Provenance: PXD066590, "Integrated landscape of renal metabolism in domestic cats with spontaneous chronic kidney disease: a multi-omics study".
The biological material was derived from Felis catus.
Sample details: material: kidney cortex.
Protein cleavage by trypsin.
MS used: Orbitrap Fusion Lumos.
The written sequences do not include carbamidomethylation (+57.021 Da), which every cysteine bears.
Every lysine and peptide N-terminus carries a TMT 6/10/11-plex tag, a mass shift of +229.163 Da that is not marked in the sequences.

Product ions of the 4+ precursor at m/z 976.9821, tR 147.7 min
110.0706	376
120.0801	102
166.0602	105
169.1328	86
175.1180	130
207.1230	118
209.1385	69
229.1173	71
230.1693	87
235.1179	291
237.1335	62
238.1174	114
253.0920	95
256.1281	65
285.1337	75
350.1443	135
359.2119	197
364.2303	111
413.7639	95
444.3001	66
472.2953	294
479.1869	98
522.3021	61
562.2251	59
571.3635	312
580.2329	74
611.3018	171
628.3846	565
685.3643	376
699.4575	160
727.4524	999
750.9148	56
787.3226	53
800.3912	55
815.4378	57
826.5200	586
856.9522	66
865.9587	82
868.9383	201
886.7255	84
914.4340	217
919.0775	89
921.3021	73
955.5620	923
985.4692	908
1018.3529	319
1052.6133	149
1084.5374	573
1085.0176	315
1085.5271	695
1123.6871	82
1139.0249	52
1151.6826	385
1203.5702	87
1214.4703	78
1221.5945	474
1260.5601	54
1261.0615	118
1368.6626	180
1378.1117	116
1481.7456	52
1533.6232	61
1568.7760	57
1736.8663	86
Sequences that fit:
1) EIVGVVEPVPHDETYCDPASLFHVANDYSFIR | 0.99
Modified residues: only the fixed ones
Monoisotopic mass: 3903.8981 Da
Cleavages seen: 25 of 31
Protein's organism: Felis catus
Fragment assignments: 175.12 = y1; 522.30 = y4; 685.36 = y5; 800.39 = y6; 914.43 = y7; 985.47 = y8; 1084.54 = y9; 1221.59 = y10; 611.30 = y10²⁺; 1368.66 = y11; 1481.75 = y12; 1568.78 = y13; 1736.87 = y15; 868.94 = y15²⁺; 1260.56 = y21²⁺; 359.21 = b1; 472.30 = b2; 571.36 = b3; 628.38 = b4; 727.45 = b5; 826.52 = b6; 955.56 = b7; 1052.61 = b8; 1151.68 = b9; 750.91 = b12²⁺; 815.44 = b13²⁺; 865.96 = b14²⁺; 1085.02 = b17²⁺; 856.95 = b14-H2O²⁺; 444.30 = a2; 699.46 = a5; 1123.69 = a9; 207.12 = internal PH-CO; 209.14 = internal HV-CO; 229.12 = internal VE; 235.12 = internal PH; 237.13 = internal HV; 238.12 = internal PAS-H2O; 253.09 = internal HD; 256.13 = internal PAS; 285.13 = internal FH; 350.14 = internal PHD; 479.19 = internal PHDE; 580.23 = internal PHDET; 110.07 = imm. H; 120.08 = imm. F; 230.17 = tag ion; 1085.53 = b17²⁺ iso1; 1261.06 = y21²⁺ iso1